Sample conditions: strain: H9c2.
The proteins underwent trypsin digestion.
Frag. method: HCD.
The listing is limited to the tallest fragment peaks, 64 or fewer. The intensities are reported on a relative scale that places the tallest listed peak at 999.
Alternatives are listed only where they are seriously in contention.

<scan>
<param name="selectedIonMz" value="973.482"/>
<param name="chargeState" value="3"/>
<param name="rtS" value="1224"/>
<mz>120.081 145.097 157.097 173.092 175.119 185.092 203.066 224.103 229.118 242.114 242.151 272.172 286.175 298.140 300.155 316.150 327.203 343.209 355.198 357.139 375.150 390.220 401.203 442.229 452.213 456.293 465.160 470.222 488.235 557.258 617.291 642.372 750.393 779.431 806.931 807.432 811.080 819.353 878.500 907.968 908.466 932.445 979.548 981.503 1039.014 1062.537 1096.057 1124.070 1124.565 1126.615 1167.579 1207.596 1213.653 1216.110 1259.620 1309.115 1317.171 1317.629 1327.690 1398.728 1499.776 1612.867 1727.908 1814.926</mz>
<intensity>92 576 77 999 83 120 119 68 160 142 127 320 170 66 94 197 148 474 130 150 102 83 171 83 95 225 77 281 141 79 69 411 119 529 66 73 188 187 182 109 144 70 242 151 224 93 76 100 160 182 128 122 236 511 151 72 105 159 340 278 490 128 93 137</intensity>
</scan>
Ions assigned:
m/z 120.081: immonium F
m/z 145.097: a2
m/z 157.097: SP-28 internal
m/z 173.092: b2
m/z 175.119: y1
m/z 185.092: SP internal
m/z 203.066: DS internal
m/z 224.103: PSG-18 internal
m/z 229.118: LD internal
m/z 242.114: PSG internal
m/z 272.172: y2
m/z 286.175: b3
m/z 298.140: LDS-18 internal
m/z 300.155: ALD internal
m/z 316.150: LDS internal
m/z 343.209: y3
m/z 355.198: PSGI internal
m/z 390.220: y6^2
m/z 401.203: b4
m/z 456.293: y4
m/z 465.160: DFSD internal
m/z 470.222: b5-18
m/z 488.235: b5
m/z 617.291: PSGIDF internal
m/z 642.372: y5
m/z 750.393: y13^2
m/z 779.431: y6
m/z 806.931: y14^2
m/z 807.432: y14^2 M+1
m/z 878.500: y7
m/z 907.968: y16^2
m/z 908.466: y16^2 M+1
m/z 979.548: y8
m/z 981.503: y17^2
m/z 1039.014: y18^2
m/z 1124.070: y20^2
m/z 1124.565: y20^2 M+1
m/z 1126.615: y9
m/z 1167.579: y21^2
m/z 1207.596: y22-17^2
m/z 1213.653: y10
m/z 1216.110: y22^2
m/z 1259.620: y23^2
m/z 1327.690: y11
m/z 1398.728: y12
m/z 1499.776: y13
m/z 1612.867: y14
m/z 1814.926: y16
Best match: TALDSPSGIDFSDITANSFTVHWIAPR [99%]
PTMs: none
Molecular formula: C131H196N34O42
Calculated monoisotopic mass: 2917.4246 Da
Backbone bonds with an ion: 23 of 26
Residues the ladder does not order: T1-A2, G8-I9, S12-D13